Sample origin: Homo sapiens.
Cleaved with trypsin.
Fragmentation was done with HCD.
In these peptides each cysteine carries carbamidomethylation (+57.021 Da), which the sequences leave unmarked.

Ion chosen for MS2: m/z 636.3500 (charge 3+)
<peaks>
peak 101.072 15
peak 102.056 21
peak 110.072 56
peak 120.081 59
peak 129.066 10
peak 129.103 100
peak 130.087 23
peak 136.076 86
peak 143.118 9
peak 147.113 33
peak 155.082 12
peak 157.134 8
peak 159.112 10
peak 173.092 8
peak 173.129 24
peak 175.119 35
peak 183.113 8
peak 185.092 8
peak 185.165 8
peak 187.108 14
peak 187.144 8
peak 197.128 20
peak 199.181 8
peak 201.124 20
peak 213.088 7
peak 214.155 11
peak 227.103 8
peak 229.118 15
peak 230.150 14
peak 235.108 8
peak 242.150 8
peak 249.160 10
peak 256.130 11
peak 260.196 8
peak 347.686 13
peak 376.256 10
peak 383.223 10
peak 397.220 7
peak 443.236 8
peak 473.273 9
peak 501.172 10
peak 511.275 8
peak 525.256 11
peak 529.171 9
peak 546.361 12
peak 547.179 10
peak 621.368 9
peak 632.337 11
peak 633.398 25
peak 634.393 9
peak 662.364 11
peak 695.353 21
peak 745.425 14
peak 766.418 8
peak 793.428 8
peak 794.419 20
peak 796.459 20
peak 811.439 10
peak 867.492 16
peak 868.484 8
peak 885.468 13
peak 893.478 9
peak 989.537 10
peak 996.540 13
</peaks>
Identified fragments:
147.113	y1 +K
376.256	y3 +TK
546.361	y5 +GL
633.398	y6 +S
796.459	y7 +Y
867.492	y8 +A
996.540	y9 +E
242.150	b2 +QL
811.439	b7
129.103	y1-H2O
130.087	y1-NH3
695.353	b6-NH3
347.686	b6-H2O^2
793.428	b7-H2O
794.419	b7-NH3
397.220	b7-H2O^2
893.478	b8-NH3
511.275	b9-H2O^2
101.072	a1
214.155	a2
201.124	int(VE-CO)
229.118	int(VE)
230.150	int(TK)
235.108	int(AY)
102.056	immonium E
110.072	immonium H
136.076	immonium Y
Potential peptides: {"QLYHLGVVEAYSGLTKK as its M+1 isotope": "90%"}
Modified residues: none
Chemical formula: C88H140N22O25
Theoretical neutral mass: 1905.0360 Da
Matched intensity: 57%
Bond coverage: 9 of 16
Source protein: ATP-dependent RNA helicase A (DHX9, Q08211)
Species: Homo sapiens
Order taken from the database: Q1-L2, Y3-V7, G13-L14, T15-K16